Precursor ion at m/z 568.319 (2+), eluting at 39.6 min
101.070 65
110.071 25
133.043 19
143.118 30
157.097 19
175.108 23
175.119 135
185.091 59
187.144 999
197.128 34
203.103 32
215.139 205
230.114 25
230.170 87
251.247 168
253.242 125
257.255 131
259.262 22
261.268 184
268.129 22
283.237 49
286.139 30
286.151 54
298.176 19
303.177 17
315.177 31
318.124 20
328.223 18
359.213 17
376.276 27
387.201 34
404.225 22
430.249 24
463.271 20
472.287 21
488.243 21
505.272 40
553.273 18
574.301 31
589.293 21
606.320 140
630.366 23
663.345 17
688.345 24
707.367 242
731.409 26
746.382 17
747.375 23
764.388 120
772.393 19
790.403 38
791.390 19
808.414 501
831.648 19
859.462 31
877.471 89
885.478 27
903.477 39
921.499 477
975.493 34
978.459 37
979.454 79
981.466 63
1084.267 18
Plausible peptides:
  TIITTTTTQR 99%
Share of listed intensity explained: 64% | Bonds covered: 8 of 9 | Protein match: Lamin B (MGAL_10B030651, A0A8B6EC67) | Protein positions: 12-21 | Neutral mass: 1134.623 Da | Order not shown by the fragments: T1-I2
Assignments: a2 187.144; y7 808.414; y8 921.499; y6 707.367; b2 215.139; y5 606.320; y1 175.119; imm. Q 101.070; internal TT-H2O 185.091; y2-NH3 286.151; y4 505.272; y7-H2O 790.403; b2-H2O 197.128; y3-NH3 387.201; internal TT 203.103; internal TQ 230.114; internal TT-CO 175.108; y3 404.225; y4-NH3 488.243; y5-NH3 589.293; y7-NH3 791.390; b3 328.223; y2 303.177

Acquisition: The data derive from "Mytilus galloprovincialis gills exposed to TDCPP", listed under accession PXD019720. The sample was sourced from Mytilus galloprovincialis. The sample: run type: fraction series; material: gills; mixed conditions: control, solvent control (acetone) and TDCPP 10 µg/L at 7 and 28 days; extract: high pH reversed-phase peptide fraction; fraction: fraction 2. Digestion: trypsin. Acquisition was done on LTQ Orbitrap Elite.